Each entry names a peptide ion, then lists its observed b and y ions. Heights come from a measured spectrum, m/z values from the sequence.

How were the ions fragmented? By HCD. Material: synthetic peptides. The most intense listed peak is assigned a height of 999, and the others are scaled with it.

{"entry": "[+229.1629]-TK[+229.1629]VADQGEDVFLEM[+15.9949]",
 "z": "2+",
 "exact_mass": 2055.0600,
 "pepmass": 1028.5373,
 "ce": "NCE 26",
 "mz": [166.05, 295.10, 331.22, 408.18, 555.25, 644.37, 654.32, 688.48, 701.88, 751.42, 769.34, 787.54, 824.95, 858.58, 863.43, 881.49, 946.01, 973.61, 1083.47, 1101.67, 1287.73, 1402.76, 1501.83, 1648.89, 1761.98],
 "relInt": [130, 170, 10, 170, 190, 50, 30, 20, 460, 579, 10, 40, 929, 40, 40, 769, 999, 250, 50, 30, 30, 40, 60, 30, 20],
 "ann": ["y1", "y2", "b1", "y3", "y4", "b8^2", "y5", "b2", "b9^2", "b10^2", "y6", "b3", "b11^2", "b4", "y13^2", "b12^2", "b13^2", "b5", "y9", "b6", "b8", "b9", "b10", "b11", "b12"]}

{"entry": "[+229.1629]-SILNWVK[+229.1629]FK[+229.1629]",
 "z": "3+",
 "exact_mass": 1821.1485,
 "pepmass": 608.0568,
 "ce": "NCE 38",
 "mz": [317.20, 376.28, 430.29, 440.80, 490.34, 523.34, 543.37, 583.38, 640.40, 650.41, 657.41, 696.94, 723.95, 753.48, 843.49, 880.60, 942.56, 979.67],
 "relInt": [430, 999, 440, 250, 390, 569, 559, 330, 519, 380, 639, 500, 210, 180, 320, 400, 240, 200],
 "ann": ["b1", "y1", "b2", "y3^2", "y4^2", "y2", "b3", "y5^2", "y6^2", "b7^2", "b4", "y7^2", "b8^2", "y8^2", "b5", "y3", "b6", "y4"]}

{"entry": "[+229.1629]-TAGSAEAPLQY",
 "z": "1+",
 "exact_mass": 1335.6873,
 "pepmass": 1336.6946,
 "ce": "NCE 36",
 "mz": [182.08, 310.14, 331.22, 402.26, 459.28, 520.28, 546.31, 591.31, 617.35, 746.39, 817.43, 914.48, 1027.56, 1155.62],
 "relInt": [10, 30, 180, 140, 140, 40, 380, 10, 410, 999, 380, 60, 40, 10],
 "ann": ["y1", "y2", "b1", "b2", "b3", "y4", "b4", "y5", "b5", "b6", "b7", "b8", "b9", "b10"]}

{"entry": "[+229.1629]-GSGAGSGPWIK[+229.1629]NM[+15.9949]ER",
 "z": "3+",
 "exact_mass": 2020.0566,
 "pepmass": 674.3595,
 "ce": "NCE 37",
 "mz": [175.12, 287.19, 304.16, 374.22, 431.25, 451.20, 461.75, 502.28, 518.29, 559.30, 565.24, 646.34, 659.86, 688.37, 703.36, 728.92, 760.40, 785.94, 795.92, 800.41, 824.43, 867.94, 922.50, 923.98, 986.49, 1035.58, 1099.57, 1456.83, 1647.85],
 "relInt": [818, 164, 182, 127, 127, 18, 18, 200, 36, 218, 54, 327, 54, 36, 999, 527, 36, 291, 18, 36, 73, 36, 109, 164, 272, 18, 145, 36, 36],
 "ann": ["y1", "b1", "y2", "b2", "b3", "y3", "y5^2", "b4", "y6^2", "b5", "y4", "b6", "y8^2", "y9^2", "b7", "b11^2", "y11^2", "b12^2", "y12^2", "b8", "y13^2", "y14^2", "y5", "b14^2", "b9", "y6", "b10", "b11", "y13"]}

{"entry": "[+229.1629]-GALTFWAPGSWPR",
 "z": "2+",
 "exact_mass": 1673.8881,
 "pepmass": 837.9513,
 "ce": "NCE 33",
 "mz": [175.12, 272.17, 287.19, 358.23, 458.25, 471.31, 545.28, 572.36, 602.30, 699.36, 719.43, 770.39, 905.51, 956.47, 976.55, 1103.54, 1130.62, 1204.59, 1217.65, 1317.67, 1388.71, 1403.73],
 "relInt": [250, 490, 430, 989, 160, 999, 50, 749, 50, 839, 789, 579, 579, 440, 899, 290, 40, 300, 120, 160, 80, 30],
 "ann": ["y1", "y2", "b1", "b2", "y3", "b3", "y4", "b4", "y5", "y6", "b5", "y7", "b6", "y8", "b7", "y9", "b9", "y10", "b10", "y11", "y12", "b11"]}

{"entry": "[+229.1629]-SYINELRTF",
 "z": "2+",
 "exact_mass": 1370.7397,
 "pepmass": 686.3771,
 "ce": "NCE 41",
 "mz": [166.09, 267.13, 317.20, 423.24, 480.27, 536.32, 553.31, 593.35, 603.84, 665.36, 707.39, 779.40, 836.44, 892.49, 949.52, 1055.55],
 "relInt": [180, 190, 440, 110, 939, 709, 170, 679, 50, 60, 949, 160, 999, 170, 230, 160],
 "ann": ["y1", "y2", "b1", "y3", "b2", "y4", "b7^2", "b3", "b8^2", "y5", "b4", "y6", "b5", "y7", "b6", "y8"]}